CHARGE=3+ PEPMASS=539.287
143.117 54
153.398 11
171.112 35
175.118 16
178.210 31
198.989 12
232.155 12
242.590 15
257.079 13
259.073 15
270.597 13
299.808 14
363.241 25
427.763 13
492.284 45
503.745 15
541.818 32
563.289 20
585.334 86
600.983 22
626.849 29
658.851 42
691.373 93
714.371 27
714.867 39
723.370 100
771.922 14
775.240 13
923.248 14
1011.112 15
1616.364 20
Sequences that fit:
1. AVEM(+15.99)SVEEARPLLR (confident)
Theoretical neutral mass: 1614.8399 Da | Share of listed intensity explained: 70% | Order not fixed by the main ion series: A1-V2, A9-L13
What each peak is: 143.117 [a2] | 171.112 [b2] | 175.118 [y1] | 363.241 [y6 2+] | 427.763 [y7 2+] | 492.284 [y8 2+] | 541.818 [y9 2+] | 585.334 [y10 2+] | 626.849 [y11-CH4SO 2+] | 658.851 [y11 2+] | 691.373 [y12-CH4SO 2+] | 714.371 [y12-H2O 2+] | 714.867 [y12-H2O 2+ isotope] | 723.370 [y12 2+]

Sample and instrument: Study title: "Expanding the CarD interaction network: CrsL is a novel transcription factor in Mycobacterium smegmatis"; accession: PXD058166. Biological source: Mycolicibacterium smegmatis. Anti-FLAG M2 resin immunoprecipitation from lysates, elution with 3x FLAG peptide, tryptic digestion; nanoLC on Acclaim PepMap100 50 cm column coupled to Orbitrap Fusion Lumos, label-free. Sample details: material: cells; genotype: wild type (untagged); time: stationary phase (24 h); medium: Middlebrook 7H9 with 0.2% glycerol and 0.05% Tween 80; extract: anti-FLAG immunoprecipitation eluate. Proteins were digested with trypsin. Instrument: Orbitrap Fusion Lumos, HCD.